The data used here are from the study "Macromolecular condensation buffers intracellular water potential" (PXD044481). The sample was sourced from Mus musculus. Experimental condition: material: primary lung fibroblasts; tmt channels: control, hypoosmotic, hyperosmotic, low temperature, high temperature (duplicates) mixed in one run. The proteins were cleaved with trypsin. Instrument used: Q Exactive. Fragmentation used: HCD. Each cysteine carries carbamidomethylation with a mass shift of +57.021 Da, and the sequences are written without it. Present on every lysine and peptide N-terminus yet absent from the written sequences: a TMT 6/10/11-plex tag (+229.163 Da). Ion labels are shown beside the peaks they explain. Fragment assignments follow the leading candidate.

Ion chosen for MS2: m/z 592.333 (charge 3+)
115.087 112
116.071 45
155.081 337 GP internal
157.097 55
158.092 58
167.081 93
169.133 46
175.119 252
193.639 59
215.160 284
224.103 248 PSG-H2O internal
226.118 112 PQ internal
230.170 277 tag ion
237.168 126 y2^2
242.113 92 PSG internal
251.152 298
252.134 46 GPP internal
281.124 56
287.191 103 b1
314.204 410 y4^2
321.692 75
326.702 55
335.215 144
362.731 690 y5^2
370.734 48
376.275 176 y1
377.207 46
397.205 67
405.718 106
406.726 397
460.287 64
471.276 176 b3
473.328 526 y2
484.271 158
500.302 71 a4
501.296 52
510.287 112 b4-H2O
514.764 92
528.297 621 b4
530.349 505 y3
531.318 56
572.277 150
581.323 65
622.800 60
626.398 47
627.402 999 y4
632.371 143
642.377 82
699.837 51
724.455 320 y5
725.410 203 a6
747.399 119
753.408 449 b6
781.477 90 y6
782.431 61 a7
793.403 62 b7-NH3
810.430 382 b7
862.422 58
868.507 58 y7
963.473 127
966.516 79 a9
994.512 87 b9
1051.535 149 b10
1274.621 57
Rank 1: GPSGPQGPSGPPGPK, 99%
Elemental formula: C73[13C]8H129N19[15N]2O23
From protein: Collagen alpha-1(I) chain (Col1a1, P11087)
Observed mass: 1773.977 Da
Stretches of unproven order: P2-S3, P5-Q6
Probable co-eluting peptide: RDPVDTDDTATALR/3 at m/z 592.31, with 175.119 (y1); 460.287 (y4); 501.296 (b2); 632.371 (y6); 747.399 (y7); 862.422 (y8); 963.473 (y9); 1274.621 (y12)